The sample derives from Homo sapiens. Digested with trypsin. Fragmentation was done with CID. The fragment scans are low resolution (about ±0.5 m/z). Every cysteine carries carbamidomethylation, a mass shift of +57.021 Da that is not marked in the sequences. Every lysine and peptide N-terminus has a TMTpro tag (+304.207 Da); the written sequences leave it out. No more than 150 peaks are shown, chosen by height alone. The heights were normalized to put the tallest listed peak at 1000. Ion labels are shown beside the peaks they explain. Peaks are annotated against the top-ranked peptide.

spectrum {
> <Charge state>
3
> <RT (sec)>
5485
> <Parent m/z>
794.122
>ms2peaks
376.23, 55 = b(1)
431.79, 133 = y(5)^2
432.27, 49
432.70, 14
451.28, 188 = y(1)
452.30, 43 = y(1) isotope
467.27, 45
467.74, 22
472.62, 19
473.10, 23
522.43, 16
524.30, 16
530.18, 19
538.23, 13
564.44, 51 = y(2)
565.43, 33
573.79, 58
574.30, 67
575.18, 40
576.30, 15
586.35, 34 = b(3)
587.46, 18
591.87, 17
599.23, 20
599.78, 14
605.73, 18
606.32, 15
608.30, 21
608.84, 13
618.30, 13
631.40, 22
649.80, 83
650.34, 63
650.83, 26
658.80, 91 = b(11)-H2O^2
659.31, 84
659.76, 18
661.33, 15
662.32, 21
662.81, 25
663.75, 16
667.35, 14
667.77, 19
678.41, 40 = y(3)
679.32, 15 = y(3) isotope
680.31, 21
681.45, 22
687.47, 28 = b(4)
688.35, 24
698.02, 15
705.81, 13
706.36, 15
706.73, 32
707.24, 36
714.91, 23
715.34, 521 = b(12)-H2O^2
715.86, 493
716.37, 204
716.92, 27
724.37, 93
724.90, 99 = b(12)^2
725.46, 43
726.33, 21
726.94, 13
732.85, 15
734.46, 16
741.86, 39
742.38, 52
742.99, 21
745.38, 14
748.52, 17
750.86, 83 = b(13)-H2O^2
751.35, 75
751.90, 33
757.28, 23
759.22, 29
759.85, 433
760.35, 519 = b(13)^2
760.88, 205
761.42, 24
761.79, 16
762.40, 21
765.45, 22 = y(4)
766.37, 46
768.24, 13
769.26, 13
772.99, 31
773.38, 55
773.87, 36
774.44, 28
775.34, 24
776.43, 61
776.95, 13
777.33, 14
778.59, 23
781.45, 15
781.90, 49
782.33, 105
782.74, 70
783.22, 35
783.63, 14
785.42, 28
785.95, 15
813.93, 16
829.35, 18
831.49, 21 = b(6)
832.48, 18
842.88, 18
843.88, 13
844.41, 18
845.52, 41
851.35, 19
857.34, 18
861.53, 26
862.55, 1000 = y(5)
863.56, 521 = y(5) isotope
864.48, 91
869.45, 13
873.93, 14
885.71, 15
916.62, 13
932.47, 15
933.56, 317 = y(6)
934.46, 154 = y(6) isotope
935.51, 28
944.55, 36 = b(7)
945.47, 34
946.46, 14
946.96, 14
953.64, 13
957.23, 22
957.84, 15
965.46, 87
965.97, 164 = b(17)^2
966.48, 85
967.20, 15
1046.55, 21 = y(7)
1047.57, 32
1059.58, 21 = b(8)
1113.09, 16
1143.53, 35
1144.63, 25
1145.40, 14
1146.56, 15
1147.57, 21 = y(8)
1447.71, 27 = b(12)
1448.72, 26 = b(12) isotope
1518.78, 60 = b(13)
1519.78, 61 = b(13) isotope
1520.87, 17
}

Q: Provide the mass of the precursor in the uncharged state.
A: From (m/z − 1.00728) × 3 we get 2379.344 Da.

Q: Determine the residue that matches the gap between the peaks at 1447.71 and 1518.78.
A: It works out to 71.07, which fits alanine (A) (residue mass 71.04).

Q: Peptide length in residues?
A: 18 residues long.

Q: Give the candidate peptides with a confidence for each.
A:
1. APLTSGIDSSTLAPSNLK [99%]

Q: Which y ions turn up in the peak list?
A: y1, y2, y3, y4, y5, y6, y7 and y8.

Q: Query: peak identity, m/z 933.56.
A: The peak at m/z 933.56 comes from y(6), that is, the last 6 residues (APSNLK), charge 1+.

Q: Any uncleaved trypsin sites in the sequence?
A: No missed sites.